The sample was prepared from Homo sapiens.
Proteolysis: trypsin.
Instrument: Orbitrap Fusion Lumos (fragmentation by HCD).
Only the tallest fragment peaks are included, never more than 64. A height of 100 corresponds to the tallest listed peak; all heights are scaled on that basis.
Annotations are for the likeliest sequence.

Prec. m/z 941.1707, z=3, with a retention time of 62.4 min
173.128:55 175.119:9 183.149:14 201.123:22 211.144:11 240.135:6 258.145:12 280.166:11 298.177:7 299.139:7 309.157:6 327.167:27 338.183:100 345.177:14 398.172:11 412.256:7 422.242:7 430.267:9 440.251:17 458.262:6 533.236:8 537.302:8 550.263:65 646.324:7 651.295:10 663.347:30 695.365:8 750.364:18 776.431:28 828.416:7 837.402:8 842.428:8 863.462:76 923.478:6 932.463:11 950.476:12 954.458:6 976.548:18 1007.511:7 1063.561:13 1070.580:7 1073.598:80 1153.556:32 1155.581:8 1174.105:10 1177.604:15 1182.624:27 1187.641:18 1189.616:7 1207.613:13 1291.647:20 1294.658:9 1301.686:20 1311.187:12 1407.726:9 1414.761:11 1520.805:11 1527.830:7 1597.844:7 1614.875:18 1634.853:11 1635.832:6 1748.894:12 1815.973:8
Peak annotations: 175.119: y1 +R, 338.183: y2 +Y, 550.263: y4 +PD, 663.347: y5 +I, 776.431: y6 +I, 863.462: y7 +S, 976.548: y8 +L, 1073.598: y9 +P, 537.302: y9(2+), 1187.641: y10 +N, 1301.686: y11 +N, 1414.761: y12 +L, 1614.875: y14 +SL, 1182.624: y20(2+), 1311.187: y23(2+) +GSL, 201.123: b2 +SI, 258.145: b3 +G, 345.177: b4 +S, 458.262: b5 +L, 1207.613: b11, 1294.658: b12 +S, 1407.726: b13 +L, 1520.805: b14 +L, 1634.853: b15 +N, 1748.894: b16 +N, 923.478: b17(2+) +P, 533.236: y4-17, 646.324: y5-17, 1597.844: y14-17, 1174.105: y20-17(2+), 240.135: b3-18, 327.167: b4-18, 440.251: b5-18, 1189.616: b11-18, 695.365: b13-18(2+), 173.128: a2, 430.267: a5, 183.149: int LP-28, 211.144: int LP, 280.166: int SLP-18, 298.177: int SLP, 651.295: int PC[Propionamide]LEH, 750.364: int PC[Propionamide]LEHV
Likeliest peptide: SIGSLPC[Propionamide]LEHVSLLNNPLSIIPDYR (0.70)
Measured neutral mass: 2820.490 Da